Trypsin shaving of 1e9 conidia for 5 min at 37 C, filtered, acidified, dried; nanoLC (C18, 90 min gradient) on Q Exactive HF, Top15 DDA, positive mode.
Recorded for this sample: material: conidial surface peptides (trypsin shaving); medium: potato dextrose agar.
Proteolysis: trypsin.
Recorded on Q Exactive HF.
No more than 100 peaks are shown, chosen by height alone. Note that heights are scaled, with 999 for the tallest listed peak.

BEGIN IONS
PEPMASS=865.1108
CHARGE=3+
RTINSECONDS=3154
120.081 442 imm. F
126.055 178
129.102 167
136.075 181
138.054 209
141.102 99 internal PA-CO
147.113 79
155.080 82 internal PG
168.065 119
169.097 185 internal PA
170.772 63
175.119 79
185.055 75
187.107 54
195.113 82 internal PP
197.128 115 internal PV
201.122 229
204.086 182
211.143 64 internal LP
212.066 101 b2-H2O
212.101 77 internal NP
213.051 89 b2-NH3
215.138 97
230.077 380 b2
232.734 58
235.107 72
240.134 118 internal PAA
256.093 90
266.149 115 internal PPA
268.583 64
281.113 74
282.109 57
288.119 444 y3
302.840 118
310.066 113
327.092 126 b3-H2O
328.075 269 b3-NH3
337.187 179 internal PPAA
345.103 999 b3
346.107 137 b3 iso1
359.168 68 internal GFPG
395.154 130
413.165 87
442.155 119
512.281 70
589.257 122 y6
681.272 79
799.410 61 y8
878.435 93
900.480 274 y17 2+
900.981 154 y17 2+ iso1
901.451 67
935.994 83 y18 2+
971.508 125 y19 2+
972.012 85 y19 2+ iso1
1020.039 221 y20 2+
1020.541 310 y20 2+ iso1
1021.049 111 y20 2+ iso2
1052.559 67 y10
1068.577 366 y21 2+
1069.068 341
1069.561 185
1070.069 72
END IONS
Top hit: DNDLPPAAPPVRPSNPRPLPGFPGD
Reliability: probable, 90%
Molecular formula: C116H177N33O35
Calculated monoisotopic mass: 2592.3085 Da
Precursor mass error: +0.8 ppm
Specificity: one end was not made by the enzyme
Order taken from the database: D1-N2, P9-N15, P16-R17, P18-L19, P20-F22, P23-D25